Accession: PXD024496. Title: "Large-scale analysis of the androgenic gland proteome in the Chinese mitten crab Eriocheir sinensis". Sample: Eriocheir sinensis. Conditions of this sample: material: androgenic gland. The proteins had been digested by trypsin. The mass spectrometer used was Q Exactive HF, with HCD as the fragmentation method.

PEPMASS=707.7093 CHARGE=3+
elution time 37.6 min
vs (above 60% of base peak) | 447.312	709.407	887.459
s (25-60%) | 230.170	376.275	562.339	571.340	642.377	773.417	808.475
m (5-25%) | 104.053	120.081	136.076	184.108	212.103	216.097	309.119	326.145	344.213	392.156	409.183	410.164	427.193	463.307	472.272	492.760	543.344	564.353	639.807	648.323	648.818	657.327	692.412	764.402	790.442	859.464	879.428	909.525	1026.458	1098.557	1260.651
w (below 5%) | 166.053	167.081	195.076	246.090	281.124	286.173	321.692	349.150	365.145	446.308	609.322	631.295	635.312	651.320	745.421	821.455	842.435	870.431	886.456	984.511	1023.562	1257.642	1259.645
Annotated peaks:
m/z 104.053: M immonium
m/z 120.081: F immonium
m/z 184.108: int(NP-CO)
m/z 212.103: int(NP)
m/z 216.097: int(NT)
m/z 230.170: tag ion
m/z 246.090: int(MN)
m/z 326.145: int(NPN)
m/z 344.213: b1+
m/z 376.275: y1+
m/z 427.193: int(PNNT)
m/z 447.312: y2+
m/z 472.272: b2+
m/z 543.344: a3+
m/z 562.339: y3+
m/z 571.340: b3+
m/z 609.322: y9-NH3++
m/z 642.377: b4+
m/z 709.407: y4+
m/z 745.421: a5+
m/z 773.417: b5+
m/z 808.475: y5+
m/z 859.464: a6+
m/z 870.431: b6-NH3+
m/z 887.459: b6+
m/z 909.525: y6+
m/z 984.511: b7+
m/z 1023.562: y7+
m/z 1098.557: b8+
Candidate sequences:
- [+229.1629]-NQVAMNPNNTVFDAK[+229.1629] [99%]
Molecular formula: C86[13C]8H151N23[15N]2O28S
Error: -1.4 ppm
Explained intensity: 75%
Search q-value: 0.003
Source protein: Heat shock 70 kDa protein cognate 4 (HSP70, B5AMI7)
Location: 57-71
Observed mass: 2120.106 Da
Residues whose order the peaks leave open: none